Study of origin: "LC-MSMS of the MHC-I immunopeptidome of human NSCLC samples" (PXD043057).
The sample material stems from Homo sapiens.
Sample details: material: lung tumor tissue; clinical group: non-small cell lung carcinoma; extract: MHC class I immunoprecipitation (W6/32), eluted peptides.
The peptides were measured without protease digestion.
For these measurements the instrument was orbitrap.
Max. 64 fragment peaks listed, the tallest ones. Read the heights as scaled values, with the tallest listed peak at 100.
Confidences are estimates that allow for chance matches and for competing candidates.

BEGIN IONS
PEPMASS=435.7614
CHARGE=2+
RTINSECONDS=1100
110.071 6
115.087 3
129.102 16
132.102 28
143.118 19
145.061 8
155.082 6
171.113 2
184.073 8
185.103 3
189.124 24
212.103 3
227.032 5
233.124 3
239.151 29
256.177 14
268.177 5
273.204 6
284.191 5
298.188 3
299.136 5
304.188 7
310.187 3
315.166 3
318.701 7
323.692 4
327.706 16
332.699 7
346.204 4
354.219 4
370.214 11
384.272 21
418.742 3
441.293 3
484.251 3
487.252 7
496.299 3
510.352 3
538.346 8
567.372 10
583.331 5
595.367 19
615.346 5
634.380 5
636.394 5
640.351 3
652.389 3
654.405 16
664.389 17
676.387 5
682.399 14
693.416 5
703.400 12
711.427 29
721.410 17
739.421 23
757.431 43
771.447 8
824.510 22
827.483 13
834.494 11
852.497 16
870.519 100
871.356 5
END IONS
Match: VRKPGGSGL
ID confidence: 99%
Modified residues: none; Chemical formula: C37H67N13O11; Calculated monoisotopic mass: 869.5083 Da; Mass error: -0.1 ppm; Explained intensity: 59%; Backbone bonds with an ion: 7 of 8; Precursor neutral mass: 869.508 Da; Order taken from the database: P4-G5
Peak identities: 132.10 is y1, 171.11 is y2-H2O, 189.12 is y2, 212.10 is int(PGG), 239.15 is b2-NH3, 256.18 is b2, 298.19 is b6 2+, 299.14 is int(PGGS), 315.17 is y4-H2O, 332.70 is b7-H2O 2+, 370.21 is b8 2+, 384.27 is b3, 487.25 is y6, 510.35 is a5, 538.35 is b5, 567.37 is a6, 595.37 is b6, 615.35 is y7, 654.41 is a7, 664.39 is b7-H2O, 682.40 is b7, 711.43 is a8, 721.41 is b8-H2O, 739.42 is b8, 771.45 is y8, 870.52 is parent